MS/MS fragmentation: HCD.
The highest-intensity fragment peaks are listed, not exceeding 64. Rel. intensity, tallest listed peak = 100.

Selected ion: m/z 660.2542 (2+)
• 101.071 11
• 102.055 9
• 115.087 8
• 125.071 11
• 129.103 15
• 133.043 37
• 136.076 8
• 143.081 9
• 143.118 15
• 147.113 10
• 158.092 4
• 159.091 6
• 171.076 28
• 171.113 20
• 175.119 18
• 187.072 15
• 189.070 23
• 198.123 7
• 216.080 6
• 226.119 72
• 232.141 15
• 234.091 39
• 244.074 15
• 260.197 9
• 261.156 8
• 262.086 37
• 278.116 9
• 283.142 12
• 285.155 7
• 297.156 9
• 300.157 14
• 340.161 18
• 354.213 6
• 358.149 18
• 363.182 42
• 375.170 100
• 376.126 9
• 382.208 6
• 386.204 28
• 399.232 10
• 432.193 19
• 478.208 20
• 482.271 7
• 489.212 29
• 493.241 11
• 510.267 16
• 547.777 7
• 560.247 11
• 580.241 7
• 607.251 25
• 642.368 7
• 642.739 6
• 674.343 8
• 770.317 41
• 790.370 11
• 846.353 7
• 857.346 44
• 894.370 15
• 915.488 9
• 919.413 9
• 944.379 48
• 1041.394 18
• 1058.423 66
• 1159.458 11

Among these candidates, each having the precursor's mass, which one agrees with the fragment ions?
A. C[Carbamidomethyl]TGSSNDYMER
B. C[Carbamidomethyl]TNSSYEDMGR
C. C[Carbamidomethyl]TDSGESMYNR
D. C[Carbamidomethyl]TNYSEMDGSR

Answer: B
Matched b and y ions: 5 for A, 12 for B, 5 for C and 7 for D.

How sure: 99%
Assigned peaks: {"102.06": "Imm-E", "133.04": "a1", "136.08": "Imm-Y", "158.09": "y1-NH3", "175.12": "y1", "189.07": "MG internal", "232.14": "y2", "234.09": "a2", "244.07": "b2-H2O", "262.09": "b2", "363.18": "y3", "376.13": "b3", "478.21": "y4", "580.24": "y10++", "607.25": "y5", "770.32": "y6", "857.35": "y7", "944.38": "y8", "1041.39": "y9-NH3", "1058.42": "y9"}